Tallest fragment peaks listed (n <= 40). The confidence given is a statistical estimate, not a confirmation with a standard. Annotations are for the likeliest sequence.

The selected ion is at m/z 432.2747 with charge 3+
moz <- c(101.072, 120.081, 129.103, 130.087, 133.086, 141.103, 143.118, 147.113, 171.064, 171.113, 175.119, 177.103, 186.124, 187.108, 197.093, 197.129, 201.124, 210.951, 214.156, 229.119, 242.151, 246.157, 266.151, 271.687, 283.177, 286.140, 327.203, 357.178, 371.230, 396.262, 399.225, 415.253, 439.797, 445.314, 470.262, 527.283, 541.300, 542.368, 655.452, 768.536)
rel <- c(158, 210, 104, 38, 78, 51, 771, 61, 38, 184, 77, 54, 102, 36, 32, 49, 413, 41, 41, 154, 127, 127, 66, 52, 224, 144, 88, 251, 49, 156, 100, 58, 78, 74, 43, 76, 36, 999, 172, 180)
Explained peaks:
147.113  y1 +K
445.314  y3 +K[Carbamidomethyl]I
542.368  y4 +P
271.687  y4^2+
655.452  y5 +L
768.536  y6 +I
171.113  b2 +AV
286.140  b3 +D
399.225  b4 +L
527.283  b5 +Q
129.103  y1-H2O
130.087  y1-NH3
143.118  a2
371.230  a4
201.124  DL-CO internal
214.156  LQ-CO internal
229.119  DL internal
242.151  LQ internal
283.177  PK[Carbamidomethyl] internal
357.178  DLQ internal
396.262  LPK[Carbamidomethyl] internal
470.262  DLQI internal
101.072  Q immonium
First choice: AVDLQILPK[Carbamidomethyl]IK
Confidence in the match: leaning, 75%
Alternative assignments: another sequence or form (doubtful, 25%)

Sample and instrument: This sample is of Mus musculus origin. Digestion enzyme: trypsin. The peptides were measured on Q Exactive HF. These are deconvoluted peaks, so an ion of higher charge, the precursor included, can appear at its 1+ m/z.